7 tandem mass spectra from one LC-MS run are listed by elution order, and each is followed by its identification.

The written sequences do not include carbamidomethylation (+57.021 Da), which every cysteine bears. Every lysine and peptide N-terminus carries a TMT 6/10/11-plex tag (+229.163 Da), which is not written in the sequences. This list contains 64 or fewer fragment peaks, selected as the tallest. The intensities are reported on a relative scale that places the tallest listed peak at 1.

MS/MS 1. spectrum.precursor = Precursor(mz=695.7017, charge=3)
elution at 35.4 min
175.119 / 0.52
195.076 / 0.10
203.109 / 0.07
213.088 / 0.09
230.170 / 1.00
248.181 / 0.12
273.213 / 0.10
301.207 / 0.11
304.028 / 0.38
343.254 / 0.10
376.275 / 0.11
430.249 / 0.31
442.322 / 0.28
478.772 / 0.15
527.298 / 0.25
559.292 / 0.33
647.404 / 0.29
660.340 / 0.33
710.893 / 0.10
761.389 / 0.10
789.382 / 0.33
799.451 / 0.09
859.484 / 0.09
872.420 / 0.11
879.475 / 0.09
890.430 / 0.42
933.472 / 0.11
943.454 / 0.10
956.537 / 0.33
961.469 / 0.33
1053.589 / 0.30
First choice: AEETETAAPPPDKDR
Match confidence: 99%
Backbone bonds with an ion: 12 of 14
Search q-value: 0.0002
Source protein: Serine/threonine-protein phosphatase 4 regulatory subunit 2 (Ppp4r2, Q0VGB7)
Protein positions: 273-287
Precursor neutral mass: 2084.083 Da
Residues whose order the peaks leave open: P11-D12, K13-D14
Peak assignments:
y1: 175.119
PD internal: 213.088
intact tag: 230.170
a1: 273.213
b1: 301.207
b2: 430.249
y6²⁺: 478.772
y7²⁺: 527.298
b3: 559.292
y3: 647.404
b4: 660.340
a5: 761.389
b5: 789.382
y5: 859.484
b6-H2O: 872.420
PPPDKD internal: 879.475
b6: 890.430
a7: 933.472
b7-H2O: 943.454
y6: 956.537
b7: 961.469
y7: 1053.589

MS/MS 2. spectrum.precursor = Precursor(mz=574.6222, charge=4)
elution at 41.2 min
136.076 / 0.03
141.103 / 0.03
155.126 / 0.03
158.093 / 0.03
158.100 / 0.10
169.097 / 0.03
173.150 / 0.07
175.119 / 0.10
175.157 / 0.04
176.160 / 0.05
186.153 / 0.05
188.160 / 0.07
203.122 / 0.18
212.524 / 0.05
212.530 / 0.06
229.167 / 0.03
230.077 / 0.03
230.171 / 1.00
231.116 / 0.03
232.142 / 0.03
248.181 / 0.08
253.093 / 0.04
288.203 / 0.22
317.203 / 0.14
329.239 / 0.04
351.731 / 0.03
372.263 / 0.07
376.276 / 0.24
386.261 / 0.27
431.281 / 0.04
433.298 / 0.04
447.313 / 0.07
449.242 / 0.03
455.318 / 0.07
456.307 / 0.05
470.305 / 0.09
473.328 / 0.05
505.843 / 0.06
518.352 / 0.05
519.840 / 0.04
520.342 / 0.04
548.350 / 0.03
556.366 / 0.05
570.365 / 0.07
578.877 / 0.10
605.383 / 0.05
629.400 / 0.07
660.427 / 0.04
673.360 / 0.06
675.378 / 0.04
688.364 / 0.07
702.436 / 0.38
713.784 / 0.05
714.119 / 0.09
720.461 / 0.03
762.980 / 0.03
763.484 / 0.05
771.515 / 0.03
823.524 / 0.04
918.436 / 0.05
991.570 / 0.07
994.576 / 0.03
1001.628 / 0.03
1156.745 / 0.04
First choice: SPKPAVTPKPSAAK
Match confidence: 99%
Backbone bonds with an ion: 10 of 13
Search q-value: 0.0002
Source protein: Nucleolar and coiled-body phosphoprotein 1 (Nolc1, E9Q5C9)
Protein positions: 394-407
Precursor neutral mass: 2294.460 Da
Residues whose order the peaks leave open: P2-K3, P4-A5, P8-K9
Peak assignments:
intact tag: 230.171
b1: 317.203
y1: 376.276
b3²⁺: 386.261
y2: 447.313
b5²⁺: 470.305
y3: 518.352
b6²⁺: 519.840
b6²⁺ M+1: 520.342
TPK internal: 556.366
b7²⁺: 570.365
y7²⁺: 578.877
y4: 605.383
y8²⁺: 629.400
y13³⁺: 660.427
y5: 702.436
y11²⁺: 762.980
y11²⁺ M+1: 763.484
b3: 771.515
PKPAVT internal: 823.524
y7: 1156.745

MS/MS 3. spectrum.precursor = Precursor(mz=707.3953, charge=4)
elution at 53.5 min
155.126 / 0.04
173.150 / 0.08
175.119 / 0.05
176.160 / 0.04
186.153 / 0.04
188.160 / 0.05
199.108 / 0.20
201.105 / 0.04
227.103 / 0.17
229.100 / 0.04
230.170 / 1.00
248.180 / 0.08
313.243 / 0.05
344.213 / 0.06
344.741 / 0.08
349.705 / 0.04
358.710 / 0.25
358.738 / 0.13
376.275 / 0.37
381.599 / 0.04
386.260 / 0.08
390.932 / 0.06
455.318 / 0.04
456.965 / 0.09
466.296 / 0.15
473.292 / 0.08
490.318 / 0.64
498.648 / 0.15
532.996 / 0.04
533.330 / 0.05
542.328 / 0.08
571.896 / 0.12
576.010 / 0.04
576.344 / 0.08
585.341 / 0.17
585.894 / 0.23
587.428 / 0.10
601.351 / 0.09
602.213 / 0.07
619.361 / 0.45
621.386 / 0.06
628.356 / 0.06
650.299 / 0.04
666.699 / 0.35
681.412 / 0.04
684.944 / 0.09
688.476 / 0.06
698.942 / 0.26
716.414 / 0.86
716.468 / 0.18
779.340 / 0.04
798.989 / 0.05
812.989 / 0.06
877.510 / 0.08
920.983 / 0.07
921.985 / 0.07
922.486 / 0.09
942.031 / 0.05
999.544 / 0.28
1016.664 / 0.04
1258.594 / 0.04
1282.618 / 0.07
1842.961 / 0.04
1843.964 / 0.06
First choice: KEPKPEPMEEDLPENK
Match confidence: 99%
Backbone bonds with an ion: 13 of 15
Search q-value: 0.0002
Source protein: Stress-induced-phosphoprotein 1 (Stip1, Q60864)
Protein positions: 207-222
Precursor neutral mass: 2825.552 Da
Residues whose order the peaks leave open: P3-K4, P5-E6
Peak assignments:
EP-CO internal: 199.108
PM-CO internal: 201.105
EP internal: 227.103
PM internal: 229.100
intact tag: 230.170
y4-H2O²⁺: 349.705
y4²⁺: 358.710
b2²⁺: 358.738
y1: 376.275
b4³⁺: 390.932
PK internal: 455.318
b6³⁺: 466.296
y2-NH3: 473.292
y2: 490.318
b7³⁺: 498.648
b8³⁺: 542.328
b9³⁺: 585.341
b4²⁺: 585.894
b1: 587.428
y3-H2O: 601.351
PMEED internal: 602.213
y3: 619.361
b10³⁺: 628.356
b11³⁺: 666.699
EPKP internal: 681.412
a2: 688.476
b6²⁺: 698.942
y4: 716.414
b2: 716.468
b8²⁺: 812.989
b9²⁺: 877.510
b10²⁺: 942.031
b11²⁺: 999.544

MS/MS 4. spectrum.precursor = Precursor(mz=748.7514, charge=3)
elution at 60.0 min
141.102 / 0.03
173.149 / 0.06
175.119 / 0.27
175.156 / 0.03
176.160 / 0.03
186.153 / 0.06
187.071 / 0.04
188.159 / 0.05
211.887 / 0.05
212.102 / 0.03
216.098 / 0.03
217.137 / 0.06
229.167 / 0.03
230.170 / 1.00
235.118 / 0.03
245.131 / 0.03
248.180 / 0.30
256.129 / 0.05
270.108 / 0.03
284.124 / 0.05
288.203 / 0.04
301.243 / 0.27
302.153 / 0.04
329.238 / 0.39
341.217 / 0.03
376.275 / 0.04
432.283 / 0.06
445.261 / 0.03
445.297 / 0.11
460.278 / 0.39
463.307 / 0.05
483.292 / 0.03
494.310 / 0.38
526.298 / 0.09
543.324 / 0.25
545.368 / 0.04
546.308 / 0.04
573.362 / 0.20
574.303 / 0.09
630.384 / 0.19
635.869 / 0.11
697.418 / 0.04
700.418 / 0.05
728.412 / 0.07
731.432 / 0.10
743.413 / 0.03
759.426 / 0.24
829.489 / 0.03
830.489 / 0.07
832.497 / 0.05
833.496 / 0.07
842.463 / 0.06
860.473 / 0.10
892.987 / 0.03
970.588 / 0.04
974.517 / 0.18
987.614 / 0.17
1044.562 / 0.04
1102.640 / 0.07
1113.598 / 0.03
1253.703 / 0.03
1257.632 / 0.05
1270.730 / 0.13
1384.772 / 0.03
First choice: VMLGETNPADSKPGTIR
Match confidence: 99%
Backbone bonds with an ion: 12 of 16
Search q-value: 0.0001
Precursor neutral mass: 2243.232 Da
Residues whose order the peaks leave open: P8-A9, S11-K12, P13-T15
Peak assignments:
y1: 175.119
GE internal: 187.071
NP internal: 212.102
TN internal: 216.098
ML-CO internal: 217.137
intact tag: 230.170
ML internal: 245.131
PGT internal: 256.129
PAD internal: 284.124
y2: 288.203
a1: 301.243
MLG internal: 302.153
b1: 329.238
a2: 432.283
SK internal: 445.297
b2: 460.278
y7²⁺: 494.310
y5-NH3: 526.298
y5: 543.324
a3: 545.368
b3: 573.362
b4: 630.384
y10²⁺: 635.869
PADSK internal: 728.412
a5: 731.432
y12²⁺: 743.413
b5: 759.426
b6-H2O: 842.463
b6: 860.473
y15²⁺: 892.987
y7-NH3: 970.588
b7: 974.517
y7: 987.614
y8: 1102.640
y10-NH3: 1253.703
b10: 1257.632
y10: 1270.730
y11: 1384.772

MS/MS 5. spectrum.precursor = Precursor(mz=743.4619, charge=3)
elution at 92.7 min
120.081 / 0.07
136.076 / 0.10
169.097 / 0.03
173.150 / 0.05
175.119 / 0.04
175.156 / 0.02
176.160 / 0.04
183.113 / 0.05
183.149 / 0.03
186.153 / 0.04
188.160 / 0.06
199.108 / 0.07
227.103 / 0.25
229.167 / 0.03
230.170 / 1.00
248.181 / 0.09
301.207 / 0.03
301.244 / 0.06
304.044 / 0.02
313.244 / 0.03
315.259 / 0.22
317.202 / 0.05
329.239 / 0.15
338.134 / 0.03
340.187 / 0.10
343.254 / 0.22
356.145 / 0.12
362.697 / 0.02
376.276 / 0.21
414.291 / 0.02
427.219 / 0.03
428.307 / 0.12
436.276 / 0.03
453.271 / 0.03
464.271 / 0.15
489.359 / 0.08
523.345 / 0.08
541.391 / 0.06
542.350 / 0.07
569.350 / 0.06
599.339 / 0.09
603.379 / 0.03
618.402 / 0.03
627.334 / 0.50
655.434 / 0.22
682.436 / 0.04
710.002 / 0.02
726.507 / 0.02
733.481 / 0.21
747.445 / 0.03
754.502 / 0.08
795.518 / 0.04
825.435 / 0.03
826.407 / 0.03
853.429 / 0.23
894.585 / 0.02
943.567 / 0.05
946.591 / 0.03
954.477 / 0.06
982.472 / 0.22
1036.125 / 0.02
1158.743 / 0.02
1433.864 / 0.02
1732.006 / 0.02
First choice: LPEILVETKEEIK
Match confidence: 99%
Backbone bonds with an ion: 10 of 12
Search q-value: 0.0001
Source protein: Probable D-lactate dehydrogenase, mitochondrial (Ldhd, Q7TNG8)
Protein positions: 375-387
Precursor neutral mass: 2227.364 Da
Residues whose order the peaks leave open: P2-E3, T8-K9
Peak assignments:
intact tag: 230.170
a1: 315.259
b1: 343.254
y1: 376.276
y2: 489.359
b3: 569.350
y6²⁺: 603.379
y3: 618.402
b4: 682.436
y4: 747.445
b5: 795.518
b6: 894.585
y12²⁺: 943.567
y8: 1433.864

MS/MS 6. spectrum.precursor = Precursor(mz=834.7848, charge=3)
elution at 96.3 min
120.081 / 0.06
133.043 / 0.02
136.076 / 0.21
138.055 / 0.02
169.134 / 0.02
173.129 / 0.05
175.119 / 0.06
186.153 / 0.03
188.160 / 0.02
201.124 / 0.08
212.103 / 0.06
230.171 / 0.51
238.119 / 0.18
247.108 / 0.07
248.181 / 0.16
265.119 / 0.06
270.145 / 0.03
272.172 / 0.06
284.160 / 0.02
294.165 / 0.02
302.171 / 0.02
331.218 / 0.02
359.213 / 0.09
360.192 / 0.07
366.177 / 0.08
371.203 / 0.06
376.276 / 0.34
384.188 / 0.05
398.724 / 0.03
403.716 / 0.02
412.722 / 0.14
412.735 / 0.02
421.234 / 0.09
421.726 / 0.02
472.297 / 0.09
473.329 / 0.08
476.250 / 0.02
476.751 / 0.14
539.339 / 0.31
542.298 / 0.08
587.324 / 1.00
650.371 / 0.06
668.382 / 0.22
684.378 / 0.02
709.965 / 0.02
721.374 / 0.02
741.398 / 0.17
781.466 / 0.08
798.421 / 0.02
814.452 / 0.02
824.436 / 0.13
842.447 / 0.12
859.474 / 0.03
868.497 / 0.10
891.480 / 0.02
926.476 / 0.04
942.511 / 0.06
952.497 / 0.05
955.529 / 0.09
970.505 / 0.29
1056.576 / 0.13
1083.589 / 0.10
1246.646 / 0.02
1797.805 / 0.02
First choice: EIDPGTQLYTVTSSLEYK
Match confidence: 99%
Backbone bonds with an ion: 16 of 17
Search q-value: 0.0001
Source protein: CD166 antigen (Alcam, Q61490)
Protein positions: 191-208
Precursor neutral mass: 2501.333 Da
Residues whose order the peaks leave open: T10-V11
Peak assignments:
imm Y: 136.076
TV-CO internal: 173.129
TV internal: 201.124
intact tag: 230.171
YT-H2O internal: 247.108
YT internal: 265.119
TVT-H2O internal: 284.160
TVT internal: 302.171
a1: 331.218
b1: 359.213
y1: 376.276
PGTQ internal: 384.188
b2: 472.297
y2: 539.339
b3: 587.324
y3-H2O: 650.371
y3: 668.382
b4: 684.378
b5: 741.398
y4: 781.466
a6: 814.452
b6-H2O: 824.436
b6: 842.447
y5: 868.497
a7: 942.511
b7-H2O: 952.497
y6: 955.529
b7: 970.505
y7: 1056.576
b8: 1083.589
b9: 1246.646

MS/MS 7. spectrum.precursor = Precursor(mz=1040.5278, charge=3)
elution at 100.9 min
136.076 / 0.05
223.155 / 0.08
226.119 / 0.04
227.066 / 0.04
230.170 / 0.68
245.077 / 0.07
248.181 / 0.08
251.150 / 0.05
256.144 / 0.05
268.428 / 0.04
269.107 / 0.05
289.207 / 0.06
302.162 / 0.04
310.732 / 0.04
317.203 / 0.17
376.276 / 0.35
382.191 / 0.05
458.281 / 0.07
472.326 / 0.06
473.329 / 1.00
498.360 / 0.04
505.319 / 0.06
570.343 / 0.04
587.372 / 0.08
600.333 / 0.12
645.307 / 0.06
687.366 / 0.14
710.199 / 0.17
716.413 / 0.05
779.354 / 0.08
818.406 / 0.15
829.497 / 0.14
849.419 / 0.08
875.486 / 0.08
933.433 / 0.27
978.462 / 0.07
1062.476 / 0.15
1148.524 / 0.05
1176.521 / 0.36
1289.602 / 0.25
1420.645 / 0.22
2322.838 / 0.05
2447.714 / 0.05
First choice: SPWSMDENLMHISYEAGILENPK
Match confidence: 99%
Backbone bonds with an ion: 15 of 22
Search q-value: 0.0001
Source protein: Argininosuccinate synthase (Ass1, P16460)
Protein positions: 177-199
Precursor neutral mass: 3118.562 Da
Residues whose order the peaks leave open: P2-W3, I12-I18
Peak assignments:
imm Y: 136.076
HI-CO internal: 223.155
DE-H2O internal: 227.066
intact tag: 230.170
DE internal: 245.077
HI internal: 251.150
MH internal: 269.107
a1: 289.207
b1: 317.203
y1: 376.276
LMH internal: 382.191
y2: 473.329
y3-NH3: 570.343
y3: 587.372
b3: 600.333
b4: 687.366
y4: 716.413
b11²⁺: 779.354
b5: 818.406
y5: 829.497
b6: 933.433
b7: 1062.476
a8: 1148.524
b8: 1176.521
b9: 1289.602
b10: 1420.645

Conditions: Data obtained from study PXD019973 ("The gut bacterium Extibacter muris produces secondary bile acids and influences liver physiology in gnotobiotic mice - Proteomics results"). Organism of origin: Mus musculus. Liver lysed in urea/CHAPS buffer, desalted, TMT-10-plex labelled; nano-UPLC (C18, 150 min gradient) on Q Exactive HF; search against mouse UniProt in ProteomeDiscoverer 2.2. Recorded for this sample: material: liver. The digest was prepared with trypsin. Instrument used: Q Exactive HF.